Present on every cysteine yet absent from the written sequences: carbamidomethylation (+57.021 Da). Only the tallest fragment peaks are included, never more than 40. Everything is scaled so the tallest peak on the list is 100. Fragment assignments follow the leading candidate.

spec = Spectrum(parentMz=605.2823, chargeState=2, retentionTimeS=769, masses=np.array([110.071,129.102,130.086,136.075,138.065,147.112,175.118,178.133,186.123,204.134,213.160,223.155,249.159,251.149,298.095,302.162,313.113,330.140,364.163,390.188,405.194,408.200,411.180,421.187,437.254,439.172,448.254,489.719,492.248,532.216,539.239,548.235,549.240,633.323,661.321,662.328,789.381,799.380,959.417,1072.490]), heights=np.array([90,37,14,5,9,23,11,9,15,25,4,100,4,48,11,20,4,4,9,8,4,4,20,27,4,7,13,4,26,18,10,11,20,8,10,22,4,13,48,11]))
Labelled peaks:
y1: 147.11
y2: 204.13
y3: 364.16
y4: 421.19
y5: 549.24
y6: 662.33
y7: 799.38
y8: 959.42
y9: 1072.49
b2: 251.15
b3: 411.18
b4: 548.24
b5: 661.32
b6: 789.38
y1-18: 129.10
y1-17: 130.09
y2-18: 186.12
y5-17: 532.22
a2: 223.16
a5: 633.32
internal-CH: 298.10
internal-CHIQ: 539.24
immonium H: 110.07
Top hit: HICHIQGCGK (99%)
Molecular formula: C49H80N18O14S2; Cleavages seen: 9 of 9; Measured neutral mass: 1208.550 Da

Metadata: The sample was obtained from Homo sapiens. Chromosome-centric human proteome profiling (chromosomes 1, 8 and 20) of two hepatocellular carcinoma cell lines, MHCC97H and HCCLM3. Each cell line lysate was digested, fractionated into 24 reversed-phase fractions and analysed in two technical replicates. Sample conditions: run type: fraction series; strain: MHCC97H; material: cells; health: hepatocellular carcinoma; method: Q Exactive, data-dependent LC-MS/MS. Fragmentation used: HCD.